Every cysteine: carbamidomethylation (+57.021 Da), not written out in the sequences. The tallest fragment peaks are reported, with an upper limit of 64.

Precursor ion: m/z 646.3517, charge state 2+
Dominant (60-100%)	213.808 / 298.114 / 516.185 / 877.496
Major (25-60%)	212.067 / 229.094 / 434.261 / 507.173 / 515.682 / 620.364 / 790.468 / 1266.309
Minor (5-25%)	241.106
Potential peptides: {"NNSVSGLSVK(lac)SK": "40%", "other": "60%"}
Assigned peaks:
877.496 → y8+
298.114 → b3-H2O+
229.094 → b2+
620.364 → y5+
434.261 → y3+
790.468 → y7+
212.067 → b2-NH3+

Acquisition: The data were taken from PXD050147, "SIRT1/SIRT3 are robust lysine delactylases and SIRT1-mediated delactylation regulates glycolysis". Species of origin: Homo sapiens. Recorded for this sample: strain: HepG2; material: cells; health: hepatoblastoma; genotype: wild type; extract: lysine lactylation peptide enrichment (pan anti-Kla). The proteins were cleaved with trypsin. Data were collected with HCD fragmentation on Q Exactive HF.